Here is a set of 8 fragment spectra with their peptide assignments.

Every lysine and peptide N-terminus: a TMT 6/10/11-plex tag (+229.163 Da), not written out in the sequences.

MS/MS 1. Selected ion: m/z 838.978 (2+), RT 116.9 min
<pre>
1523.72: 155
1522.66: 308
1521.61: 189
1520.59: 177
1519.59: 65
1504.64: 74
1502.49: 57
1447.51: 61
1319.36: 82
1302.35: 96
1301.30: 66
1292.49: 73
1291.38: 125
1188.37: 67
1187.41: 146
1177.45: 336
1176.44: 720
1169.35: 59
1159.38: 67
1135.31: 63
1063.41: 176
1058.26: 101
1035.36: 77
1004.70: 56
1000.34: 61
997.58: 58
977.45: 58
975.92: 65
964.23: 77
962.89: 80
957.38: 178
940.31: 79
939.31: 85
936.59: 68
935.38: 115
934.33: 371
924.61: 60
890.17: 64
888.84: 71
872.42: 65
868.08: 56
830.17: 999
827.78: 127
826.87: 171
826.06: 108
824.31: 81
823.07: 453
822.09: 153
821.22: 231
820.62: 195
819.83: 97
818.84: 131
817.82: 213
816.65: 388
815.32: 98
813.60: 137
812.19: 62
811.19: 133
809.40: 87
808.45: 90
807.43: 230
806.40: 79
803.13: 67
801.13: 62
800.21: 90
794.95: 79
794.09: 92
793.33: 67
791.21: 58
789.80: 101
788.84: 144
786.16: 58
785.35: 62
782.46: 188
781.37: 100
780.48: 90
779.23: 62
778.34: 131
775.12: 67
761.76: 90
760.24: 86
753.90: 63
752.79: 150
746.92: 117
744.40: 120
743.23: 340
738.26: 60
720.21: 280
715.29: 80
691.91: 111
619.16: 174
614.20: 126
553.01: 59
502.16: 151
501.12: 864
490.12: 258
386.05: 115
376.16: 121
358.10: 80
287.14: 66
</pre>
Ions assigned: 376.16 -> y1, 490.12 -> y2, 619.16 -> y3, 720.21 -> y4, 934.33 -> y6, 1063.41 -> y7, 1176.44 -> y8, 1291.38 -> y9, 287.14 -> b1, 386.05 -> b2, 501.12 -> b3, 614.20 -> b4, 743.23 -> b5, 957.38 -> b7, 1187.41 -> b9, 815.32 -> y5-H2O, 939.31 -> b7-H2O, 1169.35 -> b9-H2O, 715.29 -> a5, 830.17 -> prec-H2O^2+, 502.16 -> b3 isotope, 744.40 -> b5 isotope, 935.38 -> y6 isotope, 1177.45 -> y8 isotope, 1188.37 -> b9 isotope, 1292.49 -> y9 isotope
Best hit: GVDLETLTENK - 99%
Mods: only the fixed ones
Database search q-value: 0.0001
Source protein: SAM and SH3 domain-containing protein 1 (SASH1, O94885)
Order not fixed by the main ion series: T6-L7

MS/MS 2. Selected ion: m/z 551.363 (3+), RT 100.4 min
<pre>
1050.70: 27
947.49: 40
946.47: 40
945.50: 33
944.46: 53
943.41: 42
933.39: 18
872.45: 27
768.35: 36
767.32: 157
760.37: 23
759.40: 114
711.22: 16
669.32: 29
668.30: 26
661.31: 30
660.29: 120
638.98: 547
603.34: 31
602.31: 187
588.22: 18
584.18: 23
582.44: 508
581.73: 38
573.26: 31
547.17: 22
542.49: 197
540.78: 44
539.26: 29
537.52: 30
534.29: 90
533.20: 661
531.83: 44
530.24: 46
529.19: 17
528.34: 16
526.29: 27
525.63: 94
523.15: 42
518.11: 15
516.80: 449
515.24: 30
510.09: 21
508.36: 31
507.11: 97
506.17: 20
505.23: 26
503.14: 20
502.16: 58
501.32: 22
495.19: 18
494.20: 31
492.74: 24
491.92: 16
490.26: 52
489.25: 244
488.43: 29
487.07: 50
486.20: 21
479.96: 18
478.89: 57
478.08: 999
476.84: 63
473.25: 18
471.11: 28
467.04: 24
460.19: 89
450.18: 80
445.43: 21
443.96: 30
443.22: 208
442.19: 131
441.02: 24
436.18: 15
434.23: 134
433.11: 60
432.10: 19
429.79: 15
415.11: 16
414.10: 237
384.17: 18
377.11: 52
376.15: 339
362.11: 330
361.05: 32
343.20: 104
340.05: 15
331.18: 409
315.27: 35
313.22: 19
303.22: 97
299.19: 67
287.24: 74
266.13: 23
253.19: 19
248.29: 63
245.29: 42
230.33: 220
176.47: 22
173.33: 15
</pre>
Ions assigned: 376.15 -> y1, 489.25 -> y2, 602.31 -> y3, 443.22 -> y6^2+, 492.74 -> y7^2+, 343.20 -> b1, 539.26 -> b3, 668.30 -> b4, 767.32 -> b5, 525.63 -> b8^2+, 582.44 -> b9^2+, 638.98 -> b10^2+, 434.23 -> y6-H2O^2+, 516.80 -> b8-H2O^2+, 377.11 -> y1 isotope, 490.26 -> y2 isotope, 603.34 -> y3 isotope, 768.35 -> b5 isotope
Best hit: LPVEVPSVILK - 90%
Mods: only the fixed ones
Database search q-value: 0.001
Source protein: Constitutive coactivator of PPAR-gamma-like protein 2 (FAM120C, Q9NX05)
Order not fixed by the main ion series: P2-V3, P6-V8

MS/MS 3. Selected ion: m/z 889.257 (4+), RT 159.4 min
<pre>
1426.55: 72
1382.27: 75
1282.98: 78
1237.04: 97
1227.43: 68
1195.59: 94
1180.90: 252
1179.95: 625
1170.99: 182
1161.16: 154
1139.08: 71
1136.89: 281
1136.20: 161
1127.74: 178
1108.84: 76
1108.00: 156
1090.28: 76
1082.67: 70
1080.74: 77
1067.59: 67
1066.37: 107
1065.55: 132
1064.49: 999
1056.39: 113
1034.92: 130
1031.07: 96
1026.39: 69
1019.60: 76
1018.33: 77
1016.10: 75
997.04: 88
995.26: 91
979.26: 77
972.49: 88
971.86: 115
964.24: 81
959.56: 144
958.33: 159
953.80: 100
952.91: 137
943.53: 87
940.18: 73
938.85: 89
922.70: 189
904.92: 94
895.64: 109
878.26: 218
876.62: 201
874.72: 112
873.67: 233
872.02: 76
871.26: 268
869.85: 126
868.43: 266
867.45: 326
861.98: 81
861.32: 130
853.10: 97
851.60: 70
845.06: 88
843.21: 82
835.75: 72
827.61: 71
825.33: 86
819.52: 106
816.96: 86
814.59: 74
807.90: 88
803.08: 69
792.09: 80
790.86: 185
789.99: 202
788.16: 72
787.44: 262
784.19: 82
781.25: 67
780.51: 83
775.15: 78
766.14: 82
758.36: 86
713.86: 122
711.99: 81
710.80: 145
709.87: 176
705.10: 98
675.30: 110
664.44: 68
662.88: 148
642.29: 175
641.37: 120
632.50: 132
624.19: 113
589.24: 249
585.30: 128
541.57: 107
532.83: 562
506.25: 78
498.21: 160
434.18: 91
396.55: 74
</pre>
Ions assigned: 895.64 -> y17^2+, 1016.10 -> y19^2+, 1064.49 -> y20^2+, 1136.89 -> y22^2+, 1179.95 -> y23^2+, 1237.04 -> y24^2+, 585.30 -> b3, 642.29 -> b4, 867.45 -> b6, 1082.67 -> b8, 1195.59 -> b9, 922.70 -> b16-H2O^2+, 979.26 -> b17-H2O^2+
Best hit: ILEGPQQSLSGSPLQPIPASPPPQIPPGLRPR - 99%
Mods: only the fixed ones
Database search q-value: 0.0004
Source protein: DNA-directed RNA polymerase I subunit RPA34 (POLR1G, O15446)
Order not fixed by the main ion series: I1-E3, P5-Q6, Q7-S8, G11-S12, L14-Q15, P16-R32

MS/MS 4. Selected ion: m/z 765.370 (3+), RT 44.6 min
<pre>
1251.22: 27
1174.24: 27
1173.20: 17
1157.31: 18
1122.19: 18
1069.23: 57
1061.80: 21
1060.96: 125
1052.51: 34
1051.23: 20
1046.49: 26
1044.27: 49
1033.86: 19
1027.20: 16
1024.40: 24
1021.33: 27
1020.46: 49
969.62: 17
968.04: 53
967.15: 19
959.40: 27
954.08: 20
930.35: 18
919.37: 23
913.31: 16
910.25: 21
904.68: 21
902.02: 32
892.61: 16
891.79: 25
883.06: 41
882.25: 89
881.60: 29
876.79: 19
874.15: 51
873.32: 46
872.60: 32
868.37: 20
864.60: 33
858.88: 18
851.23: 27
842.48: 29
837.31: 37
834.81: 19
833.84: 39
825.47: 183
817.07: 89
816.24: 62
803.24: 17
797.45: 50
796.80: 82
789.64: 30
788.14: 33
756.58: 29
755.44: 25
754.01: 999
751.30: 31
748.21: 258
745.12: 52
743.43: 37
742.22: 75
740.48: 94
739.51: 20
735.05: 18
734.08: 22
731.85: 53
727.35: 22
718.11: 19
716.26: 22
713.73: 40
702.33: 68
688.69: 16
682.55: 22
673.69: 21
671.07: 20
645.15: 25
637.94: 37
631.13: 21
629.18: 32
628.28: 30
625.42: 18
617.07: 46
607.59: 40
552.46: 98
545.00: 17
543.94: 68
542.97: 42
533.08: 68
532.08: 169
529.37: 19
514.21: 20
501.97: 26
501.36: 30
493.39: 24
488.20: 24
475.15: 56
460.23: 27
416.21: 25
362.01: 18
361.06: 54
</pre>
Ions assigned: 361.06 -> y2, 475.15 -> y3, 532.08 -> y4, 645.15 -> y5, 702.33 -> y6, 1044.27 -> y9, 416.21 -> b2, 631.13 -> b4, 919.37 -> b7, 1020.46 -> b8, 796.80 -> b13^2+, 825.47 -> b14^2+, 882.25 -> b15^2+, 1060.96 -> b18^2+, 552.46 -> b9-H2O^2+, 362.01 -> y2 isotope, 533.08 -> y4 isotope, 1021.33 -> b8 isotope
Best hit: SVQSSNSTTENNNGLGNWR - 90%
Mods: only the fixed ones
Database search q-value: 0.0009
Source protein: Trinucleotide repeat-containing gene 6B protein (TNRC6B, Q9UPQ9)
Order not fixed by the main ion series: S1-V2, Q3-S4, S5-S7, T9-E10

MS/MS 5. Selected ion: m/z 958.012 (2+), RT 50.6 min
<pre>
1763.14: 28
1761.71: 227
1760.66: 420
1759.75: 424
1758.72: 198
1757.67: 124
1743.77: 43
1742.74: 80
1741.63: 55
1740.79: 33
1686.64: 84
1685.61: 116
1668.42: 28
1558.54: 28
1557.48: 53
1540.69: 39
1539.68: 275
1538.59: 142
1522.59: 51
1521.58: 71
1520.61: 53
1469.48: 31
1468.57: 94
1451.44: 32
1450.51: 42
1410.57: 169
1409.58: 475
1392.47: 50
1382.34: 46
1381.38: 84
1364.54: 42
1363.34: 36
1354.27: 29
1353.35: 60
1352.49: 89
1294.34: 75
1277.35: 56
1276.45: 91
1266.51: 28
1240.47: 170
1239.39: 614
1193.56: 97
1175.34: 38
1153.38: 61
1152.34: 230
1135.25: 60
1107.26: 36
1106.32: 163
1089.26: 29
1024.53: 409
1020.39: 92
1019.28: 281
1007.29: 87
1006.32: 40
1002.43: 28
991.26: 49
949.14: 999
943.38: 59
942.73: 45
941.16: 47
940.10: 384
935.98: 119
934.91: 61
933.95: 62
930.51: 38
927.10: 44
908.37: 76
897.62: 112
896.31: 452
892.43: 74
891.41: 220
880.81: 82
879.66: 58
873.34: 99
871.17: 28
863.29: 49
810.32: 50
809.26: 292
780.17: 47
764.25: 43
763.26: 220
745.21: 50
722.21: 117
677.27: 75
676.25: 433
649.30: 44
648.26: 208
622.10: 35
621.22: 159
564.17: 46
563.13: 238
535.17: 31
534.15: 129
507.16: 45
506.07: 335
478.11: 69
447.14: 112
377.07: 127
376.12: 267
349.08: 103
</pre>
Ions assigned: 376.12 -> y1, 447.14 -> y2, 534.15 -> y3, 621.22 -> y4, 722.21 -> y5, 809.26 -> y6, 896.31 -> y7, 1024.53 -> y8, 1152.34 -> y9, 1239.39 -> y10, 1352.49 -> y11, 1409.58 -> y12, 1538.59 -> y13, 377.07 -> b1, 506.07 -> b2, 563.13 -> b3, 676.25 -> b4, 763.26 -> b5, 891.41 -> b6, 1019.28 -> b7, 1106.32 -> b8, 1193.56 -> b9, 1294.34 -> b10, 1381.38 -> b11, 1468.57 -> b12, 1539.68 -> b13, 1006.32 -> y8-H2O, 1007.29 -> y8-NH3, 1392.47 -> y12-NH3, 1520.61 -> y13-H2O, 745.21 -> b5-H2O, 873.34 -> b6-H2O, 1002.43 -> b7-NH3, 1175.34 -> b9-H2O, 1276.45 -> b10-H2O, 1364.54 -> b11-NH3, 1450.51 -> b12-H2O, 349.08 -> a1, 478.11 -> a2, 648.26 -> a4, 863.29 -> a6, 1266.51 -> a10, 949.14 -> prec-H2O^2+, 507.16 -> b2 isotope, 564.17 -> b3 isotope, 622.10 -> y4 isotope, 677.27 -> b4 isotope, 764.25 -> b5 isotope, 810.32 -> y6 isotope, 892.43 -> b6 isotope, 1020.39 -> b7 isotope, 1107.26 -> b8 isotope, 1153.38 -> y9 isotope, 1240.47 -> y10 isotope, 1277.35 -> b10-H2O isotope, 1353.35 -> y11 isotope, 1382.34 -> b11 isotope, 1410.57 -> y12 isotope, 1469.48 -> b12 isotope, 1540.69 -> b13 isotope
Best hit: FEGLSQQSSTSSAK - 99%
Mods: only the fixed ones
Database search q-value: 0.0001
Source protein: Arf-GAP with SH3 domain, ANK repeat and PH domain-containing protein 1 (ASAP1, Q9ULH1)
Order not fixed by the main ion series: none

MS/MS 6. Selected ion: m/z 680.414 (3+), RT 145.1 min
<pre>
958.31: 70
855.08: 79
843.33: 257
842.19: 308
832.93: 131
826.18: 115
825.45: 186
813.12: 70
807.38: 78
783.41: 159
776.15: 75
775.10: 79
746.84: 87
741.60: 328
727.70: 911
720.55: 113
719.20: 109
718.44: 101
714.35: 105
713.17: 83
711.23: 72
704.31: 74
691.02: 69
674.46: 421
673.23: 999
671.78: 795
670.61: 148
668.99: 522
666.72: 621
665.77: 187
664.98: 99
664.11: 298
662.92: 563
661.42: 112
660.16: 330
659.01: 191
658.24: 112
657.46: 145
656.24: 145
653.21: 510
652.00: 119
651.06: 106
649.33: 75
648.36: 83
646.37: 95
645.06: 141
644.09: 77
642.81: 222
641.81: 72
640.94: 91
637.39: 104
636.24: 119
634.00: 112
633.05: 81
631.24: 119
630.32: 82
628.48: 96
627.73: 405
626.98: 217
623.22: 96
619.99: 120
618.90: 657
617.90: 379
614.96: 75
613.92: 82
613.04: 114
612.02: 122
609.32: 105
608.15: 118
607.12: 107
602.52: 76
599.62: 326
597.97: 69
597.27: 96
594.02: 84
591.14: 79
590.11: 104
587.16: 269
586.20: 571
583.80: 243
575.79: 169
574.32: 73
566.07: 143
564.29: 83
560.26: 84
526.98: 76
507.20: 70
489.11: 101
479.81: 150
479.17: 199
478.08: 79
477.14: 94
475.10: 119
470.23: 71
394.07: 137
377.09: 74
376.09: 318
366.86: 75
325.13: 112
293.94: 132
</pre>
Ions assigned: 376.09 -> y1, 489.11 -> y2, 586.20 -> y3, 673.23 -> y4, 599.62 -> y9^2+, 842.19 -> b7, 470.23 -> b8^2+, 583.80 -> b10^2+, 627.73 -> b11^2+, 727.70 -> b13^2+, 656.24 -> y4-NH3, 377.09 -> y1 isotope, 587.16 -> y3 isotope
Best hit: GLNGGITPLNSISPLK - 99%
Mods: only the fixed ones
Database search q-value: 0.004
Source protein: Cytoplasmic polyadenylation element-binding protein 4 (CPEB4, Q17RY0)
Order not fixed by the main ion series: G1-T7, L9-N10

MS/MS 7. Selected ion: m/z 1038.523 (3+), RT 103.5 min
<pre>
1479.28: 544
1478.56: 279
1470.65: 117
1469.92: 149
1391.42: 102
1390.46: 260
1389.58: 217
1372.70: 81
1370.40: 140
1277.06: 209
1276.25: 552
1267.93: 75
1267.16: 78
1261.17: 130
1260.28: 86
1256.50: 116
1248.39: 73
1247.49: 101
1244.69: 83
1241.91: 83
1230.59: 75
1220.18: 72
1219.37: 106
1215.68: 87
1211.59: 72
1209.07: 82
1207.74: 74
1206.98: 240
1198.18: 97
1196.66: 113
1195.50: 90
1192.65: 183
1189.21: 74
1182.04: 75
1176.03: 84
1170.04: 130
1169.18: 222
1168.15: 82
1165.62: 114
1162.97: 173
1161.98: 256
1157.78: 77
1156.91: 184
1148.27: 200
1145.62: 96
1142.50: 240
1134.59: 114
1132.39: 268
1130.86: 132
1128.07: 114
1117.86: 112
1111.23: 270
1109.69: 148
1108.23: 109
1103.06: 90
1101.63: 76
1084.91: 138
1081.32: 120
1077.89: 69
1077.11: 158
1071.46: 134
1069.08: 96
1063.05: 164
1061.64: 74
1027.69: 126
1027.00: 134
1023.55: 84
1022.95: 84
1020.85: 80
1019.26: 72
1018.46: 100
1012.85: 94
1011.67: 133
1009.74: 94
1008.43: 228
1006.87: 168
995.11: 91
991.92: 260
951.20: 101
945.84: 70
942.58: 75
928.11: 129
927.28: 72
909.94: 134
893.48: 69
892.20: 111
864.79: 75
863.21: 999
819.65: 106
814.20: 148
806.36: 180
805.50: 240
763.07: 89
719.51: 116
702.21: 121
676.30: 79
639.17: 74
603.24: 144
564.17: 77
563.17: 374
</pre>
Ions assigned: 603.24 -> y3, 1389.58 -> y9, 1176.03 -> y17^2+, 1276.25 -> y19^2+, 563.17 -> b3, 676.30 -> b4, 719.51 -> b10^2+, 805.50 -> b12^2+, 863.21 -> b13^2+, 991.92 -> b15^2+, 1084.91 -> b16^2+, 1372.70 -> y9-NH3, 1267.16 -> y19-H2O^2+, 564.17 -> b3 isotope
Best hit: SMDLSEYIIRGDDEEWNEVLNK - 99%
Mods: only the fixed ones
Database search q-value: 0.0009
Source protein: RNA cytidine acetyltransferase (NAT10, Q9H0A0)
Order not fixed by the main ion series: S1-D3, E6-R10, G11-D12, N17-V19, L20-K22

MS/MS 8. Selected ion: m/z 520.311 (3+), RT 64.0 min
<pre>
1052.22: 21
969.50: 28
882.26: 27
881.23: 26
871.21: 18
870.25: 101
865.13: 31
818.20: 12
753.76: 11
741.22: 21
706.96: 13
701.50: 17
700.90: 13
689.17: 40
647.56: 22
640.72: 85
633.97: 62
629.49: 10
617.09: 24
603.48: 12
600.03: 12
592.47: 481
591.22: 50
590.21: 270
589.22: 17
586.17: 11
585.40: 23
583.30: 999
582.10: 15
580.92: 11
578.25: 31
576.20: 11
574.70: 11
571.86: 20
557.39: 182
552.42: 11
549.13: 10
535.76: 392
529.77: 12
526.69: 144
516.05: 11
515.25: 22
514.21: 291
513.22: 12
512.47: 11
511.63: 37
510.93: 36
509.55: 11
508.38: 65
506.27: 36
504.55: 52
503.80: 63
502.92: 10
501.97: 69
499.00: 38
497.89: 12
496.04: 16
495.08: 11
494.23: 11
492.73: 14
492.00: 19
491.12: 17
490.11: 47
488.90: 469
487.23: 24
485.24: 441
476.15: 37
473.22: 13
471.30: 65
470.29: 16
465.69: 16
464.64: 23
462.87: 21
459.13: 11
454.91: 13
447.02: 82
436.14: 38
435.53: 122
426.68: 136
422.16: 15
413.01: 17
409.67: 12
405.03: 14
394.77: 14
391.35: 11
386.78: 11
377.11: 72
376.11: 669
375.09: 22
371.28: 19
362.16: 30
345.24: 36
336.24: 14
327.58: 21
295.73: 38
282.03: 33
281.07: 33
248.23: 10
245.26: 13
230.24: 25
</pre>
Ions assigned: 376.11 -> y1, 488.90 -> y2, 590.21 -> y3, 689.17 -> y4, 741.22 -> b5, 870.25 -> b6, 435.53 -> b6^2+, 969.50 -> b7, 485.24 -> b7^2+, 535.76 -> b8^2+, 592.47 -> b9^2+, 426.68 -> b6-H2O^2+, 526.69 -> b8-H2O^2+, 583.30 -> b9-H2O^2+, 557.39 -> b3 or y8-NH3^2+, 514.21 -> prec-H2O^3+, 377.11 -> y1 isotope, 591.22 -> y3 isotope, 871.21 -> b6 isotope
Best hit: AQQPSEVTLK - 99%
Mods: only the fixed ones
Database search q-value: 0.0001
Source protein: Arf-GAP with SH3 domain, ANK repeat and PH domain-containing protein 1 (ASAP1, Q9ULH1)
Order not fixed by the main ion series: A1-S5

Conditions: The sample was obtained from Homo sapiens. Sample details: strain: WM3918; material: melanoma cells; genotype: CRKL overexpression; extract: anti-V5 immunoprecipitation; multiplexed groups: V5-tagged CRKL bait (6 replicates) and untagged CRKL control (5 replicates). Digestion: trypsin. Mass spectrometer Orbitrap Fusion Lumos, fragmentation CID. Fragment m/z values are accurate only to about 0.5.